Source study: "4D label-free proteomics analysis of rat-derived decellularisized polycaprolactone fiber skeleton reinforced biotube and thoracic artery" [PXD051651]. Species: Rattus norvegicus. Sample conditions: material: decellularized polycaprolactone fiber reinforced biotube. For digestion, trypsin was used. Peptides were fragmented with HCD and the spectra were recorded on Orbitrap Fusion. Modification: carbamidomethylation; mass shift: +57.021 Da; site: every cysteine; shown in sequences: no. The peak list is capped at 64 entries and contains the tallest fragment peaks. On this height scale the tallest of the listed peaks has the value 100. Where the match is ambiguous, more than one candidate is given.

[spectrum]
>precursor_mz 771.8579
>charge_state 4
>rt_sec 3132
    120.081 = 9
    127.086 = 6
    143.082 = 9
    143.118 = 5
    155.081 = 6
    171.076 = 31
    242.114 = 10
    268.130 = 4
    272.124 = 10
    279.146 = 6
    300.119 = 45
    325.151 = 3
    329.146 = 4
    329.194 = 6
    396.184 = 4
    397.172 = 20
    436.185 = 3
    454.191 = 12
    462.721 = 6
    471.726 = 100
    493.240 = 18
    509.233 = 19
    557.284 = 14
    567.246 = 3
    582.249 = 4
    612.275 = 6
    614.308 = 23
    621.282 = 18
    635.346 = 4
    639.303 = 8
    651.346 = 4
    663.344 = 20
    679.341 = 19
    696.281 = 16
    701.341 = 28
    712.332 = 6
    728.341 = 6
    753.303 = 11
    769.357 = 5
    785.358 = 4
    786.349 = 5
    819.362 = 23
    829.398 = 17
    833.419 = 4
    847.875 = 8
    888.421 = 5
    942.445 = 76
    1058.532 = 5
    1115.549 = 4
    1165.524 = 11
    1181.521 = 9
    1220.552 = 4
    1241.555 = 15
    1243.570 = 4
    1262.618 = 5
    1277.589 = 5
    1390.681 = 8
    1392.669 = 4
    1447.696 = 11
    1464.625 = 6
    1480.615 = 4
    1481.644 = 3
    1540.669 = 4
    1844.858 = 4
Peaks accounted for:
329.194  y3
557.284  y5
279.146  y5^2
614.308  y6
701.341  y7
829.398  y9
942.445  y10
471.726  y10^2
1241.555  y13
621.282  y13^2
1540.669  y16
819.362  y17^2
847.875  y18^2
679.341  b8
833.419  b10
1058.532  b12
1115.549  b13
1262.618  b14
1390.681  b15
1447.696  b16
462.721  y10-H2O^2
612.275  y13-H2O^2
143.118  a2
651.346  a8
127.086  int(GP-CO)
143.082  int(P[+15.9949]G-CO)
155.081  int(GP)
171.076  int(P[+15.9949]G)
242.114  int(P[+15.9949]GA)
268.130  int(P[+15.9949]GP)
300.119  int(P[+15.9949]GE)
325.151  int(GPP[+15.9949]G)
329.146  int(P[+15.9949]GAS)
396.184  int(QGPP[+15.9949])
397.172  int(PP[+15.9949]GE)
493.240  int(PP[+15.9949]GAPG)
509.233  int(P[+15.9949]GPP[+15.9949]GA)
120.081  imm. F
Leading candidate: GLP[+15.9949]GPP[+15.9949]GAPGPQGFQGPP[+15.9949]GEP[+15.9949]GEP[+15.9949]GASGPMGPR
Confidence in the match: 15%
Runners-up: GLP[+15.9949]GPPGAP[+15.9949]GPQGFQGPP[+15.9949]GEP[+15.9949]GEP[+15.9949]GASGPMGPR [10%]; GLPGPP[+15.9949]GAP[+15.9949]GPQGFQGPP[+15.9949]GEP[+15.9949]GEP[+15.9949]GASGPMGPR [10%]
Neutral mass: 3083.402 Da